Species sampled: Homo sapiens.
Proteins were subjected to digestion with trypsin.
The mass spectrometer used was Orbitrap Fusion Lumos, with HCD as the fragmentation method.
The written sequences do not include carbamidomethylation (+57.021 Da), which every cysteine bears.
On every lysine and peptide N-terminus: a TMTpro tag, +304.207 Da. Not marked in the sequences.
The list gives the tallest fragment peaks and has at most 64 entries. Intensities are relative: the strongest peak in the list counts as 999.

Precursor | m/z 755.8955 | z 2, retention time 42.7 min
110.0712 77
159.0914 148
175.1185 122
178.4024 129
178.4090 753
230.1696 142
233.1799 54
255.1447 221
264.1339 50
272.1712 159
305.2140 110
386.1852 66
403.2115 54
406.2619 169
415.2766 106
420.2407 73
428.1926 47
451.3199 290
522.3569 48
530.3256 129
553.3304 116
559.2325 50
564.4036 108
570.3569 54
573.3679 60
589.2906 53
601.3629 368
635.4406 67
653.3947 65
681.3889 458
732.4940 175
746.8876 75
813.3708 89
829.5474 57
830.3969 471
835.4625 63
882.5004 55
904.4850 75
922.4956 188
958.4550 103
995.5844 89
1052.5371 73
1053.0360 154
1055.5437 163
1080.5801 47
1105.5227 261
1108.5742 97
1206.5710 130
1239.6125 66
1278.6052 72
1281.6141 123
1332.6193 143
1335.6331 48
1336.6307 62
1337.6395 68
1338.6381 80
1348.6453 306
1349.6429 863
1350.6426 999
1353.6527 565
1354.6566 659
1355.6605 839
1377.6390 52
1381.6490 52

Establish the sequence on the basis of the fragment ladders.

Precursor m/z = 755.8955, charge = 2+, neutral mass = 1509.776 Da.

Reading the y ions from the C-terminus, with water plus a proton (19.018) as the start:
y1 175.1185: +156.1007 = R
y2 272.1712: +97.0527 = P
y3 403.2115: +131.0403 = M
y4 589.2906: +186.0791 = W
y? 830.3969: +241.1063 = an unassigned stretch
y? 958.4550: +128.0581 = Q
y? 1105.5227: +147.0677 = F
Remainder from the last y ion to MH+: 405.26 = T with the terminal +304.21

From a start of one proton (1.007), the b ions read from the N-terminal end:
b1 406.2619: +405.2546 = T with the terminal +304.21
b2 553.3304: +147.0685 = F
b3 681.3889: +128.0585 = Q
b5 835.4625: +154.0736 = perhaps G + P (order unknown)
b6 922.4956: +87.0331 = S
b7 1108.5742: +186.0786 = W
b8 1239.6125: +131.0383 = M
Last b ion to whole peptide (MH+, less water): 253.16 = perhaps P + R (order unknown)

Reading, N- to C-terminus: TFQ(154.0736 Da)SWMPR (unresolved stretches are given as masses).

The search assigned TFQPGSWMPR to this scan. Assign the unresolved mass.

154.0736: PG, 154.074 by calculation
Total: 1509.772 Da calculated, 1509.776 Da from the precursor.

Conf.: almost certain, 99%
Annotated peaks: 159.0914 is W immonium; 175.1185 is y1; 255.1447 is y2-NH3; 272.1712 is y2; 305.2140 is intact tag; 386.1852 is y3-NH3; 403.2115 is y3; 406.2619 is b1; 428.1926 is int(PGSW); 553.3304 is b2; 559.2325 is int(PGSWM); 589.2906 is y4; 653.3947 is a3; 681.3889 is b3; 746.8876 is p-H2O 2+; 813.3708 is y7-NH3; 830.3969 is y7; 835.4625 is b5; 904.4850 is b6-H2O; 922.4956 is b6; 958.4550 is y8; 1080.5801 is a7; 1105.5227 is y9; 1108.5742 is b7; 1239.6125 is b8